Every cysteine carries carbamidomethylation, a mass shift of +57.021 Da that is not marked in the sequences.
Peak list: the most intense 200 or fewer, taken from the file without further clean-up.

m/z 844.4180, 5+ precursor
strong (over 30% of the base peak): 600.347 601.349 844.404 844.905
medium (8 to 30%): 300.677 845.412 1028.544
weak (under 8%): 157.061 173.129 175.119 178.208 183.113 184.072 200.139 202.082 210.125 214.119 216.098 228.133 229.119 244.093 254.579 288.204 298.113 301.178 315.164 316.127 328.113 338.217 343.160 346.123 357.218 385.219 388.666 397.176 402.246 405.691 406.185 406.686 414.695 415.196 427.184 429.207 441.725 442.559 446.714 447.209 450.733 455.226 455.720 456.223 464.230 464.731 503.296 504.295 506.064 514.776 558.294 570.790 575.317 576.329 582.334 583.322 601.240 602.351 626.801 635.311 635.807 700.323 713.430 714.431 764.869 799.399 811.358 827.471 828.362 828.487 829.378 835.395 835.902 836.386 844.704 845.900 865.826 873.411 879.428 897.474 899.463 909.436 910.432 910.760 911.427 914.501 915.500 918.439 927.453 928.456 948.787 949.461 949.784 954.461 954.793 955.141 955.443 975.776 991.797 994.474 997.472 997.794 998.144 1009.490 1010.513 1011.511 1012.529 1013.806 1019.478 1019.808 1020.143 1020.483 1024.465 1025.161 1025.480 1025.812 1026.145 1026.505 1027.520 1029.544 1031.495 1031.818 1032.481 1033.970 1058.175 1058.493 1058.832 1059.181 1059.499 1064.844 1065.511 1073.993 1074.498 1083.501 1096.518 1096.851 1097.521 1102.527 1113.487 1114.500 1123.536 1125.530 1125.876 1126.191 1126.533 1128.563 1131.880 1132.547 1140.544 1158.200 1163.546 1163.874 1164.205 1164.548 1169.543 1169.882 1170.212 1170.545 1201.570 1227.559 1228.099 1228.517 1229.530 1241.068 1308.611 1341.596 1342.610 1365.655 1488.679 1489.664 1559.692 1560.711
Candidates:
#1 QVKDNENVVNEYSSDLEKHQLYIDETVNSNIPTNLR, probability 90%
Modifications: none
Formula: C180H285N51O66
Calculated monoisotopic mass: 4217.0513 Da
Precursor error: +0.6 ppm
Explained intensity: 45%
Cleavages seen: 17 of 35
Observed mass: 4217.054 Da
Matched peaks:
  175.119 y1
  288.204 y2
  402.246 y3
  503.296 y4
  600.347 y5
  300.677 y5++
  713.430 y6
  357.218 y6++
  827.471 y7
  914.501 y8
  1028.544 y9
  514.776 y9++
  1064.844 y27+++
  228.133 b2
  414.695 b7++
  927.453 b8
  464.230 b8++
  570.790 b10++
  635.311 b11++
  954.461 b24+++
  997.472 b25+++
  385.219 y3-NH3
  582.334 y5-H2O
  583.322 y5-NH3
  897.474 y8-NH3
  1011.511 y9-NH3
  210.125 b2-H2O
  338.217 b3-H2O
  811.358 b7-NH3
  405.691 b7-H2O++
  406.185 b7-NH3++
  909.436 b8-H2O
  910.432 b8-NH3
  455.226 b8-H2O++
  455.720 b8-NH3++
  1009.490 b9-NH3
  1123.536 b10-NH3
  626.801 b11-NH3++
  1308.611 b22-NH3++
  200.139 a2
  899.463 a8
  184.072 int NS-H2O
  202.082 int NS
  214.119 int NV
  216.098 int TN
  229.119 int DL
  244.093 int NE
  298.113 int NSN-H2O
  315.164 int TVN
  316.127 int NSN
  328.113 int DET-H2O
  343.160 int ENV
  346.123 int DET
  415.196 int VNSN
  429.207 int NSNI
  301.178 y5++ isotope
  406.686 b7-NH3++ isotope
  456.223 b8-NH3++ isotope
  464.731 b8++ isotope
  504.295 y4 isotope
  601.349 y5 isotope
  602.351 y5 2nd isotope
  635.807 b11++ isotope
  714.431 y6 isotope
  911.427 b8-NH3 isotope
  915.500 y8 isotope
  928.456 b8 isotope
  954.793 b24+++ isotope
  1029.544 y9 isotope

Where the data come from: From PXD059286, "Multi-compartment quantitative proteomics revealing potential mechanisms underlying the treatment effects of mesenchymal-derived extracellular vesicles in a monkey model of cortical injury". Organism of origin: Macaca mulatta. High Select depletion of abundant plasma proteins, detergent-cocktail extraction, precipitation and on-pellet trypsin digestion (SEPOD); nano-LC on 65 cm CSH C18 column, 180 min gradient, Orbitrap Fusion Lumos DDA, 240k MS1, HCD MS2 in Orbitrap. The peptides come from proteins digested with trypsin. Instrument and fragmentation method: Orbitrap Fusion Lumos, HCD.